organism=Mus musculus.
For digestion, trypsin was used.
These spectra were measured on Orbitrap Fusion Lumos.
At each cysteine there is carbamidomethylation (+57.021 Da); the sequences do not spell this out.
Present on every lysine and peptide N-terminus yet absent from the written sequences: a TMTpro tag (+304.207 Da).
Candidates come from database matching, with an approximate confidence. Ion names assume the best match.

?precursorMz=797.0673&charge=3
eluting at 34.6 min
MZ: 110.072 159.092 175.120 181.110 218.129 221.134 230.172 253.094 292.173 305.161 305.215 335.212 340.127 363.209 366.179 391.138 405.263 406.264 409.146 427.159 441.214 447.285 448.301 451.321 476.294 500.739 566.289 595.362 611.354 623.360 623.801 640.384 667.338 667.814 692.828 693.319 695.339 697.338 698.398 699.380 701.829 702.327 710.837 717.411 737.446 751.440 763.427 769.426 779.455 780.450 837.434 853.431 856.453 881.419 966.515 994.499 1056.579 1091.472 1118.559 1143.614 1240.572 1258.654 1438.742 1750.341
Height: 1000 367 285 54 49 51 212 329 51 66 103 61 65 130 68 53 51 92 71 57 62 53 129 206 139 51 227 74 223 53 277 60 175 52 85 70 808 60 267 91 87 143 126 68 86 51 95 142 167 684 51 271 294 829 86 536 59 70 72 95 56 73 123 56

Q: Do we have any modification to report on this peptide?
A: No, nothing to report.

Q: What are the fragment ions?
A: 451.321 [y1+ +K] | 611.354 [y2+ +C] | 769.426 [y4+ +AS] | 856.453 [y5+ +S] | 1056.579 [y7+ +SL] | 1143.614 [y8+ +S] | 406.264 [b1+ +T] | 566.289 [b2+ +C] | 695.339 [b3+ +E] | 881.419 [b4+ +W] | 994.499 [b5+ +I] | 623.801 [b7++ +HD] | 710.837 [b9++ +SS] | 701.829 [b9-H2O++] | 667.338 [a3+] | 253.094 [int HD] | 340.127 [int HDS] | 366.179 [int IHD] | 427.159 [int HDSS] | 110.072 [imm. H] | 159.092 [imm. W] | 305.215 [whole tag] | 702.327 [b9-H2O++ isotope]

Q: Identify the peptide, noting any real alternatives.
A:
  TCEWIHDSSLSASCK (99%)

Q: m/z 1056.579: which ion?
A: The peak at m/z 1056.579 is assigned to y7+, which represents the last 7 residues (SLSASCK), charge 1+.

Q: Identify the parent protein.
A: Prosaposin (Psap, Q61207), residues 93 to 107.